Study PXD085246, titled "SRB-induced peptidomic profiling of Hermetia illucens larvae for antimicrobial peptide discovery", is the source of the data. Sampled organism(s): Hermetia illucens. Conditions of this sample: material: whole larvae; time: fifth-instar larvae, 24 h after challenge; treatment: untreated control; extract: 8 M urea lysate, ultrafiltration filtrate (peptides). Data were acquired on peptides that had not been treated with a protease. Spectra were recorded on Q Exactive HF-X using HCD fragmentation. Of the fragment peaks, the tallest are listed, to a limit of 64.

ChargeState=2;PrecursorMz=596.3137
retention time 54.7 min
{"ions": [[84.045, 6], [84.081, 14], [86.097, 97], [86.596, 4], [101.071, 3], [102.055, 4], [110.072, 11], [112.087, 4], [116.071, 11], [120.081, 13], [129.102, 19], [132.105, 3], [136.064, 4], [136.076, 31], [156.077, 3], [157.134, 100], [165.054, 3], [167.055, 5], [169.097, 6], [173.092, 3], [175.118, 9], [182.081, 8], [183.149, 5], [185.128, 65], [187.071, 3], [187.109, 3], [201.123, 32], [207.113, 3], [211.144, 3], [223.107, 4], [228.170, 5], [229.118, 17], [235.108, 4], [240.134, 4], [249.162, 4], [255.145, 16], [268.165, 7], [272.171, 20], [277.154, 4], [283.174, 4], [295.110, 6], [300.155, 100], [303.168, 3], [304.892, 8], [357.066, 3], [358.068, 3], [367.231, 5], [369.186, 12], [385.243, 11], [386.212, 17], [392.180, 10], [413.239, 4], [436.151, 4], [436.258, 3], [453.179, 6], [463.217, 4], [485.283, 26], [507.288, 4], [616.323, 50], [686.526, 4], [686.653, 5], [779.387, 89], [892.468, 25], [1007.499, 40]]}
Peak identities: Imm-L/I at 86.097 | Imm-R-NH3 at 112.087 | Imm-Y at 136.076 | a2 at 157.134 | y1 at 175.118 | b2 at 185.128 | int. LD-CO at 201.123 | int. LD at 229.118 | int. IY-CO at 249.162 | y2-NH3 at 255.145 | y2 at 272.171 | int. IY at 277.154 | int. YM at 295.110 | b3 at 300.155 | y3-NH3 at 369.186 | a4 at 385.243 | y3 at 386.212 | int. DIY at 392.180 | b4 at 413.239 | y4 at 485.283 | y5 at 616.323 | y6 at 779.387 | y7 at 892.468 | y8 at 1007.499
Candidate sequences: {"ALDIYMVNPR": "99%"}
Precursor error: +0.9 ppm | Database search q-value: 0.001 | Protein: Large ribosomal subunit protein uL6 (HERILL_LOCUS2347, A0A7R8UEJ5) | Taxon: Hermetia illucens | Measured neutral mass: 1190.613 Da